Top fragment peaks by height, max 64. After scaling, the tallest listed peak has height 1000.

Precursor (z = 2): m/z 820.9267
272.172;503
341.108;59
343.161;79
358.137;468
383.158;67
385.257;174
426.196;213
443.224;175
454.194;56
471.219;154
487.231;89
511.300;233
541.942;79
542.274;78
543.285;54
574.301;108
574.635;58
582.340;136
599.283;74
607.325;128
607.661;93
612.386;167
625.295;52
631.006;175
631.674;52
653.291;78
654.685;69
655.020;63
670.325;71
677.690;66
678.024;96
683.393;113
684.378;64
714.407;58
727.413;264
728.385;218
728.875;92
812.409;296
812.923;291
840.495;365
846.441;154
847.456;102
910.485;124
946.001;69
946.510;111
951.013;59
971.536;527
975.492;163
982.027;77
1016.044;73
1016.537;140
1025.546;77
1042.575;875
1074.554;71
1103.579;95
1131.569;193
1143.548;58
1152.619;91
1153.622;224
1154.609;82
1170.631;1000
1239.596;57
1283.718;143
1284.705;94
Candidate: GANDIQAMIDNILPR
Match confidence: secure, 99%
Not ruled out: nothing close
PTMs: none; Theoretical neutral mass: 1639.8352 Da; Error: +2.2 ppm; Backbone bonds with an ion: 9 of 14; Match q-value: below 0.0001; Organism: Myxococcus xanthus; Measured neutral mass: 1639.839 Da
Matched peaks:
272.17 y2
341.11 b4-NH3
343.16 internal-NDI
358.14 b4
385.26 y3
443.22 a5
454.19 b5-NH3
471.22 b5
599.28 b6
612.39 y5
653.29 b7-NH3
670.33 b7
727.41 y6
812.41 p-NH3(2+)
840.50 y7
971.54 y8
1025.55 y9-NH3
1042.58 y9
1152.62 y10-H2O
1170.63 y10
1283.72 y11
Looks chimeric with: RGQGPETTIVHHAAPAPVAASVGVEYTAPAAPR/4 at m/z 820.43, with y5 511.30, y6 582.34, y9 975.49, y10 1074.55

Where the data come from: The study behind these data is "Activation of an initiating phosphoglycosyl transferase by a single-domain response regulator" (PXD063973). Sample species: Myxococcus xanthus DK 1622. Conditions of this sample: strain: DK1622 background; material: cells. The proteins underwent trypsin digestion. Fragmentation was carried out by HCD, with Orbitrap Exploris 480 as the instrument.